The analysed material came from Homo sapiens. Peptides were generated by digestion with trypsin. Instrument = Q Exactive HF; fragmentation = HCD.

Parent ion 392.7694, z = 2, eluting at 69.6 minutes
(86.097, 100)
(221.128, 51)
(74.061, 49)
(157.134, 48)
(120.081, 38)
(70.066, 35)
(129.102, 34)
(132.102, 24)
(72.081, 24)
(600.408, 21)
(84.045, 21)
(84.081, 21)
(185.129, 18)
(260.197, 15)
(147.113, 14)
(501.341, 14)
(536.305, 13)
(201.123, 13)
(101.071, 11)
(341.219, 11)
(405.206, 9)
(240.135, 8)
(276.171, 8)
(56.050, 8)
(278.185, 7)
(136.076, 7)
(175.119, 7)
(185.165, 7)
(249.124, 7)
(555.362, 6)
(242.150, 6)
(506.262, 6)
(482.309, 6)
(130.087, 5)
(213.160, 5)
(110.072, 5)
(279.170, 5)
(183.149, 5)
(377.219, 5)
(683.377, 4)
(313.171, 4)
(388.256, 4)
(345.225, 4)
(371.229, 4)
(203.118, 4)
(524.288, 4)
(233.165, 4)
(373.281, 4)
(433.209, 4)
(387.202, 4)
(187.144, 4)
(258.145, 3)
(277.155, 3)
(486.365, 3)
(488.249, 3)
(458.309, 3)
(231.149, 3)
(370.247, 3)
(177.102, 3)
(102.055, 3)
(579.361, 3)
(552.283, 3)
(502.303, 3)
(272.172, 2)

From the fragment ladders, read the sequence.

Precursor neutral mass is 783.524 Da (m/z 392.7694, charge state 2+).

y series, read from the C-terminus, starting from water plus a proton (19.018):
y1 147.113: +128.095 = K
y2 260.197: +113.084 = L/I
y3 388.256: +128.059 = Q
y4 501.341: +113.085 = L/I
y5 600.408: +99.067 = V
Between the last y ion and the whole peptide (MH+): 184.12 = possibly A + L/I (order not shown)

What the steps support is [184.12 Da]VLQLK; they leave the rest open. L stands for leucine or isoleucine, which have the same mass.

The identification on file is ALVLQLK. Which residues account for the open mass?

184.12 Da is AL, whose residues add up to 184.121.
Calculated mass 783.522 Da; observed 783.524 Da.

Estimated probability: 0.98
Identified fragments: 72.081 is imm. V, 84.045 is imm. Q-NH3, 84.081 is imm. K-NH3, 86.097 is imm. L/I, 101.071 is imm. Q, 129.102 is y1-H2O, 130.087 is y1-NH3, 147.113 is y1, 157.134 is a2, 185.129 is b2, 260.197 is y2, 341.219 is int. VLQ, 370.247 is y3-H2O, 371.229 is y3-NH3, 388.256 is y3, 501.341 is y4, 600.408 is y5